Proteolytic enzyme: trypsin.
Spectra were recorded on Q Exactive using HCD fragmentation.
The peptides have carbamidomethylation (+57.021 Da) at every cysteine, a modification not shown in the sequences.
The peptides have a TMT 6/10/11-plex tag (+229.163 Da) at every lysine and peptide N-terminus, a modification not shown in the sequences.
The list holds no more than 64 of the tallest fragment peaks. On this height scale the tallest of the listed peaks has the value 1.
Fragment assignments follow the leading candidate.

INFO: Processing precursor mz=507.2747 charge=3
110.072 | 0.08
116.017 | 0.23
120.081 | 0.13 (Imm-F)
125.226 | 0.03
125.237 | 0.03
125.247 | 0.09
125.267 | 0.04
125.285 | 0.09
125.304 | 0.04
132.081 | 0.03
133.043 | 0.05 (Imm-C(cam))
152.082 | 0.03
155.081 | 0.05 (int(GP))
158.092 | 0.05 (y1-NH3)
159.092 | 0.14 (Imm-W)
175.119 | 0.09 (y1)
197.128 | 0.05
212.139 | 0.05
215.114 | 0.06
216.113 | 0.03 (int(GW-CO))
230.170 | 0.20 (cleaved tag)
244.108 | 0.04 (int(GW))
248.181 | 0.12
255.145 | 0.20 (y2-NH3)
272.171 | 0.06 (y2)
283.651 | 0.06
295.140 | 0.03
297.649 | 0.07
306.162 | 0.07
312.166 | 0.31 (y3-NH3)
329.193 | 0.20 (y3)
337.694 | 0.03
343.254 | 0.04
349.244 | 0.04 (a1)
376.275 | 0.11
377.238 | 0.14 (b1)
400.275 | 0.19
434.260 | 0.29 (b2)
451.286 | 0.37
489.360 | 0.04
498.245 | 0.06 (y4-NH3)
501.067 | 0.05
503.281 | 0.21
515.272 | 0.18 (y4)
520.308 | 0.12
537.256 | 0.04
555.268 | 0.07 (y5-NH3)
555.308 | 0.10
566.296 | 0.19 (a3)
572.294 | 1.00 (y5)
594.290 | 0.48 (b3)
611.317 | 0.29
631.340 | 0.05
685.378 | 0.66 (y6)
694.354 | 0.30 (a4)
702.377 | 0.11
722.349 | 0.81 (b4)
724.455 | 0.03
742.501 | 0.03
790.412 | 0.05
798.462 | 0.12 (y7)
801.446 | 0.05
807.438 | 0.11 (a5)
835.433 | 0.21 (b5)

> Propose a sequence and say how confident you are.
1. FGCQLLGWGPR (99%)

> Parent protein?
Glutathione S-transferase 3, mitochondrial (mgst3a, A0A8C5F970), residues 132 to 142.

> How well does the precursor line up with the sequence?
Referenced to the computed m/z of 507.2729, the error is +3.6 ppm.

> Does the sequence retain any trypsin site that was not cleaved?
Zero missed sites.